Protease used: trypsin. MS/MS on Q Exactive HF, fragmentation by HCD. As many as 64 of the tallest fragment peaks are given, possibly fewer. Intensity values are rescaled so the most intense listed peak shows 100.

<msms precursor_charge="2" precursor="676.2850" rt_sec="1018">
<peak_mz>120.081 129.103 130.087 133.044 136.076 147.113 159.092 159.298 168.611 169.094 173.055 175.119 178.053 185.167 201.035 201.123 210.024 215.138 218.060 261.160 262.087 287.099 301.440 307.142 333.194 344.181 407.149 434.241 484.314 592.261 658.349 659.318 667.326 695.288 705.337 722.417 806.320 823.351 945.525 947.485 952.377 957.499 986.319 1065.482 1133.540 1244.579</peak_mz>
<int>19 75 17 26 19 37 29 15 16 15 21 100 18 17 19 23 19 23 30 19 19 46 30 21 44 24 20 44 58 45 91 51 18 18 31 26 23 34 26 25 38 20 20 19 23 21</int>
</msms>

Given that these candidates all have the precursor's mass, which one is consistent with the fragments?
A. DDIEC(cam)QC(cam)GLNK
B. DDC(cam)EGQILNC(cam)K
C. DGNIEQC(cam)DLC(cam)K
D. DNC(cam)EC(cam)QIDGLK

C. The b and y ion matches total 2 for A, 2 for B, 8 for C and 1 for D.

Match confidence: almost certain, 99%
Explained peaks: 147.113 (y1 +K), 307.142 (y2 +C(cam)), 695.288 (y5 +C(cam)DL), 823.351 (y6 +Q), 952.377 (y7 +E), 1065.482 (y8 +I), 173.055 (b2 +DG), 287.099 (b3 +N), 129.103 (y1-H2O), 130.087 (y1-NH3), 806.320 (y6-NH3), 133.044 (Imm-C(cam))